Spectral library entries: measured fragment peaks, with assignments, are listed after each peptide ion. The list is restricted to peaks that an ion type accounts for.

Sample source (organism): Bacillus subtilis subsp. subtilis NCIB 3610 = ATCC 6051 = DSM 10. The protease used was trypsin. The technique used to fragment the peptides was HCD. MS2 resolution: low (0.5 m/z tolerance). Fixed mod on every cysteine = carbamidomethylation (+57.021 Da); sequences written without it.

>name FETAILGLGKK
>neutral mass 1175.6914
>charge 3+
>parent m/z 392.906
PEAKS
249.1 : 534 <a2>
275.2 : 100 <y2>
277.2 : 312 <b2>
332.2 : 312 <y3>
360.1 : 167 <b3-H2O>
378.1 : 164 <b3>
400.3 : 63 <y8 2+>
431.2 : 236 <b4-H2O>
432.1 : 63 <b4-H2O M+1>
445.2 : 164 <y4>
446.3 : 48 <y4 M+1>
449.1 : 165 <b4>
502.3 : 999 <y5>
503.3 : 188 <y5 M+1>
562.2 : 77 <b5>
615.3 : 581 <y6>
616.4 : 163 <y6 M+1>
728.3 : 239 <y7>
729.4 : 83 <y7 M+1>
799.4 : 97 <y8>
Posterior probability: 0.99

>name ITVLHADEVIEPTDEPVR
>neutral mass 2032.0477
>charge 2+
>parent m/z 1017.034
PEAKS
215.2 : 259 <b2>
296.2 : 838 <b3-H2O>
314.2 : 261 <b3>
371.3 : 586 <y3>
372.2 : 121 <y3 M+1>
427.2 : 202 <b4>
482.1 : 96 <y4-H2O>
500.2 : 999 <y4>
501.2 : 382 <y4 M+1>
564.3 : 370 <b5>
617.4 : 91 <b6-H2O>
635.3 : 303 <b6>
636.4 : 115 <b6 M+1>
750.3 : 117 <b7>
795.3 : 289 <y7-H2O>
804.1 : 534 <y14 2+>
813.3 : 801 <y7>
814.4 : 514 <y7 M+1>
861.4 : 124 <b8-H2O>
879.4 : 232 <b8>
880.4 : 89 <b8 M+1>
942.3 : 317 <y8>
978.4 : 206 <b9>
1055.4 : 293 <y9>
1154.6 : 274 <y10>
Posterior probability: 0.99

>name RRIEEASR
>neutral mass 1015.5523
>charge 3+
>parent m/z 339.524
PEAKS
262.2 : 340 <y2>
278.2 : 314 <b4 2+>
333.2 : 999 <y3>
342.7 : 331 <b5 2+>
378.5 : 144 <b6 2+>
430.8 : 527 <y7 2+>
462.1 : 529 <y4>
591.3 : 237 <y5>
704.3 : 125 <y6>
Posterior probability: 0.99